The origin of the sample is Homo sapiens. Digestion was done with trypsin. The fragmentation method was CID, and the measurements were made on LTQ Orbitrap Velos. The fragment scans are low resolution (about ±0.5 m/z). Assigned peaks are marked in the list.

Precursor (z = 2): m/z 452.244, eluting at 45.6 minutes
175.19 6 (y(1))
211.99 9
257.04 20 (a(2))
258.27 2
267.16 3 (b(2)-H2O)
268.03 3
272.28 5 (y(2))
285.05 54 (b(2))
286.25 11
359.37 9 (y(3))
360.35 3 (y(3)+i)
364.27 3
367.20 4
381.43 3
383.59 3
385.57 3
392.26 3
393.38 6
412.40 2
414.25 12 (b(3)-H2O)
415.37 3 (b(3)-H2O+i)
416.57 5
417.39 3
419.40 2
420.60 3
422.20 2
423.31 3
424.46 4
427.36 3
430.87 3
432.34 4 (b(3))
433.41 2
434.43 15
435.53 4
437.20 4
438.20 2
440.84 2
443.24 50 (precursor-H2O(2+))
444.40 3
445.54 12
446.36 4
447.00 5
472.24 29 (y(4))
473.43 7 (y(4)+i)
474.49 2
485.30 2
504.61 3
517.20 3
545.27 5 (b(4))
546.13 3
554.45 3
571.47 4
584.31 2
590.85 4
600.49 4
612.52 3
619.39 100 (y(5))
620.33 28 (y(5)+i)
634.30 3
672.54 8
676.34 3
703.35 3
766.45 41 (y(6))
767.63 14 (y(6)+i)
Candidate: HFFISPR, probability 0.99
Mods: none | Backbone bonds with an ion: 6 of 6 | Source protein: Zinc finger BED domain-containing protein 4 (ZBED4, O75132) | Location: 123-129 | Protein's organism: Homo sapiens